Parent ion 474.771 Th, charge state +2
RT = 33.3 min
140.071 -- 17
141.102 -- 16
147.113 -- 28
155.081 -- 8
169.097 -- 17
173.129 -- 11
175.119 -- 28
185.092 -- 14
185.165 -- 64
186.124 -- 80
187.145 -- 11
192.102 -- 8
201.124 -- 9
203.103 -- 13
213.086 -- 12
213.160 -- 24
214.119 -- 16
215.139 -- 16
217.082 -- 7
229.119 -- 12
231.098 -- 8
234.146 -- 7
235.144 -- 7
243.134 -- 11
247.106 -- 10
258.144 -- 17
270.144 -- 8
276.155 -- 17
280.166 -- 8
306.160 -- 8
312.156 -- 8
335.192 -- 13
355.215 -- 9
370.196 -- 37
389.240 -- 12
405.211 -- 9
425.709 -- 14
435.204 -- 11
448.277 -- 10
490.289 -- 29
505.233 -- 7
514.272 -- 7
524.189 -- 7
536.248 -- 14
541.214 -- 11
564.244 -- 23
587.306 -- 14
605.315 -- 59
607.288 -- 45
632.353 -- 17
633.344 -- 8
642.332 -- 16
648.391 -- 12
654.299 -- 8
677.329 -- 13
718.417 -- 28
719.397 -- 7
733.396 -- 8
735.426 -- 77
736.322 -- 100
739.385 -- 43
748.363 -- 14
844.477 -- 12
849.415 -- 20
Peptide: NVSTVLTSK (prob. 99%)
Elemental formula: C40H73N11O15 | Monoisotopic mass: 947.5288 Da | Matched intensity: 20% | Bond coverage: 6 of 8 | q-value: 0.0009 | Termini: one end was not made by the enzyme | Stretches of unproven order: N1-V2, T4-V5
Peak assignments:
mz,ion
147.113,y1
186.124,a2
214.119,b2
234.146,y2
335.192,y3
448.277,y4
648.391,y6
735.426,y7

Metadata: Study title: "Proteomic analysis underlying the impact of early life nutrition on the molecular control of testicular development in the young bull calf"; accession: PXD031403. Taxon: Bos taurus. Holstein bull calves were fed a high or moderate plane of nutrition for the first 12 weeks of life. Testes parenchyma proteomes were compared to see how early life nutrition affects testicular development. Testis tissue homogenized, digested with PreOmics iST kit; label-free DDA on Q Exactive HF-X with M-Class UPLC, C18 column, 85 min gradient. Sample conditions: material: testes parenchyma. The proteins were cleaved with trypsin. The spectra were recorded with HCD fragmentation.